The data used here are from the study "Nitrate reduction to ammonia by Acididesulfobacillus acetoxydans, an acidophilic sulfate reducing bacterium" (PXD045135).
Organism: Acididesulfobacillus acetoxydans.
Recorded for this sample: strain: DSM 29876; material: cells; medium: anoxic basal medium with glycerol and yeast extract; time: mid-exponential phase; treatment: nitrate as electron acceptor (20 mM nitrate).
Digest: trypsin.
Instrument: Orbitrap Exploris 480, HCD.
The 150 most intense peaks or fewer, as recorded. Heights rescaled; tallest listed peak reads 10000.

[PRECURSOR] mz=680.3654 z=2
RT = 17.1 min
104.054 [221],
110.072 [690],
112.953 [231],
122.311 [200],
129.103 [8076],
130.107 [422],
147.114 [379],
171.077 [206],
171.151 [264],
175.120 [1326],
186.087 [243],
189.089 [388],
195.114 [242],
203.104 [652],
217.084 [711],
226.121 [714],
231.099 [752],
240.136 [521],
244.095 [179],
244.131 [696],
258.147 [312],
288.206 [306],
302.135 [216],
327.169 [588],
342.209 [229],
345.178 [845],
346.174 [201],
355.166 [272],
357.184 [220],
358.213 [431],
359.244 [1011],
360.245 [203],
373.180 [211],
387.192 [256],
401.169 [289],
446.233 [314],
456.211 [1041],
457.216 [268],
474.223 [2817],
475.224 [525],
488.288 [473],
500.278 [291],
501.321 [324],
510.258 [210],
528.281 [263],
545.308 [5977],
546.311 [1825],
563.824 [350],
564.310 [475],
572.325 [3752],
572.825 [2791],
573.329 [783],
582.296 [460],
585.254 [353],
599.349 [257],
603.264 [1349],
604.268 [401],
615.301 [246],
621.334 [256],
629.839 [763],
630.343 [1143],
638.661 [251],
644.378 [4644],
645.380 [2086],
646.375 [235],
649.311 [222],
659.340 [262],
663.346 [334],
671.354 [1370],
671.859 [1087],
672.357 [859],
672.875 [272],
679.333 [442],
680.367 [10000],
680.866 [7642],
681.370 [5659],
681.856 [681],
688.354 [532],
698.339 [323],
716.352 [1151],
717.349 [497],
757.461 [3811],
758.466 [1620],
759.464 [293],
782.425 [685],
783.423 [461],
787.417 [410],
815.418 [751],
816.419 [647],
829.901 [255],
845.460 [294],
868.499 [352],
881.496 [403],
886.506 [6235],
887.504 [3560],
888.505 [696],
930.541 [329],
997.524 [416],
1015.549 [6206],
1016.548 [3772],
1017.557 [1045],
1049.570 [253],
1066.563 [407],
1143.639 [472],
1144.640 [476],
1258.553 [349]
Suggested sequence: TDKEELVGEALR
Estimated confidence: 99%
Modifications: none
Calculated monoisotopic mass: 1358.7042 Da
Error: +8.9 ppm
Intensity explained: 79%
Bonds covered: 11 of 11
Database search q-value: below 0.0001
From protein: 5'-nucleotidase (DEACI_2595, A0A8S0XY23)
Residues: 142-153
Species: Acididesulfobacillus acetoxydans
Order not shown by the fragments: none
Explained peaks:
y1	175.120
a2	189.089
b2	217.084
KE-H2O internal	240.136
DK internal	244.131
KE internal	258.147
y2	288.206
b3-H2O	327.169
b3	345.178
y3	359.244
y3 isotope	360.245
KEE internal	387.192
b4-H2O	456.211
b4-H2O isotope	457.216
b4	474.223
b4 isotope	475.224
y4	488.288
KEEL internal	500.278
y5-NH3	528.281
y5	545.308
y5 isotope	546.311
y10++	572.325
y10++ isotope	572.825
y10++ 2nd isotope	573.329
b5-H2O	585.254
b5	603.264
b5 isotope	604.268
y11++	629.839
y11++ isotope	630.343
y6	644.378
y6 isotope	645.380
precursor-H2O++	671.354
precursor-H2O++ isotope	671.859
precursor-H2O++ 2nd isotope	672.357
precursor++	680.367
precursor++ isotope	680.866
precursor++ 2nd isotope	681.370
a6	688.354
b6-H2O	698.339
b6	716.352
b6 isotope	717.349
y7	757.461
y7 isotope	758.466
y7 2nd isotope	759.464
b7	815.418
b7 isotope	816.419
y8-H2O	868.499
y8	886.506
y8 isotope	887.504
y8 2nd isotope	888.505
y9	1015.549
y9 isotope	1016.548
y9 2nd isotope	1017.557
y10	1143.639
y10 isotope	1144.640